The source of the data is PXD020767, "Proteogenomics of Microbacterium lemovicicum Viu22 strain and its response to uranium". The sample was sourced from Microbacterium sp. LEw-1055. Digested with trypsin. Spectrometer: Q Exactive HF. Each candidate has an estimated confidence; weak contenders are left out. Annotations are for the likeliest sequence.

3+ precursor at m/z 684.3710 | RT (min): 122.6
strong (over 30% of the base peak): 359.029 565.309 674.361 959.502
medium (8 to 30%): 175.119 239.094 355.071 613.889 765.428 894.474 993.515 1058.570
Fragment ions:
175.12 y1 +R
565.31 y5
765.43 y7 +SL
894.47 y8 +E
674.36 b6
959.50 b9 +LGD
1058.57 b10 +V
Best hit: RAAFLDLGDVVESLGGLYR [0.90]
PTMs: none
Chemical formula: C92H147N25O28
Mass error: +3.1 ppm
Share of listed intensity explained: 73%
Bond coverage: 7 of 18
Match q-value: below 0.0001
Observed mass: 2050.091 Da
Order taken from the database: R1-D6, L7-D9, S13-L14, G15-Y18